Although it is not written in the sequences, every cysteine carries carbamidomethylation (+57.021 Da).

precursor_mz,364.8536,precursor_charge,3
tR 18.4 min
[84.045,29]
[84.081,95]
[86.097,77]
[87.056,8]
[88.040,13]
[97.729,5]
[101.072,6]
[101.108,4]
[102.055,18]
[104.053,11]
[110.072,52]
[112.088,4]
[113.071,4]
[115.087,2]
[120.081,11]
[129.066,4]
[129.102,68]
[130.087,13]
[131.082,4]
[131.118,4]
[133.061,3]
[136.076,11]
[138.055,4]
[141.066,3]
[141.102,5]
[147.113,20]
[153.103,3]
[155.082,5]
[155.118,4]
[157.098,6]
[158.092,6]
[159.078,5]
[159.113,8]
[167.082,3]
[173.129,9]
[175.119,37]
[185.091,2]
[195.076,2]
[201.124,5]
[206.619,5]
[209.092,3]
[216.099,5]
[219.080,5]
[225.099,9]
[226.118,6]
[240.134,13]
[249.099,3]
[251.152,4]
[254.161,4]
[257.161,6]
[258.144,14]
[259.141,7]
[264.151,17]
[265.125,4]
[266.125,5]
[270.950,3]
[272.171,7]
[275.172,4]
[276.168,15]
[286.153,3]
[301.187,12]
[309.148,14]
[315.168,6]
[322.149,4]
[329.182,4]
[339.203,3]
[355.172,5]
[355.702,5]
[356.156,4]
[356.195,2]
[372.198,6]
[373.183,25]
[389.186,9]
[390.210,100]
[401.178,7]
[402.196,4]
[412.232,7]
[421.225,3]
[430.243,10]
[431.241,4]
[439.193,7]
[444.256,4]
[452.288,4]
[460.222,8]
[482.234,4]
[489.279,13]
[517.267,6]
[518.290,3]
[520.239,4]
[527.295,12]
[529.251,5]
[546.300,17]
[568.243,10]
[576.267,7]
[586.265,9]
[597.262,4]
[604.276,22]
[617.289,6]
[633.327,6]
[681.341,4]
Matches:
* KEMASGVNTR (prob. 99%)
Error: -0.3 ppm | Share of listed intensity explained: 45% | Cleavages seen: 8 of 9 | Species: Mus musculus | Precursor neutral mass: 1091.539 Da
Explained peaks: imm(E-H2O) (84.05) | imm(K-NH3) (84.08) | imm(N) (87.06) | a1 (101.11) | imm(E) (102.06) | imm(M) (104.05) | imm(R-NH3) (112.09) | y1-NH3 (158.09) | y1 (175.12) | int ASG (216.10) | b2-H2O (240.13) | b2 (258.14) | y2-NH3 (259.14) | b5-H2O(2+) (265.13) | y2 (276.17) | int VNT (315.17) | y3-H2O (372.20) | y3-NH3 (373.18) | b3 (389.19) | y3 (390.21) | b4 (460.22) | y4 (489.28) | y5 (546.30) | b6-H2O (586.27) | b6 (604.28) | y6 (633.33)

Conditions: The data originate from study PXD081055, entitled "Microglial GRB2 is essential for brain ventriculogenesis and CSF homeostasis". Taxon: Mus musculus. The sample: material: whole brain; genotype: microglia-specific Grb2 knockout (Cx3cr1-Cre Grb2 fl/fl); health: hydrocephalus. Proteins were cut into peptides with trypsin. Precursors were fragmented using HCD; instrument: Q Exactive Plus.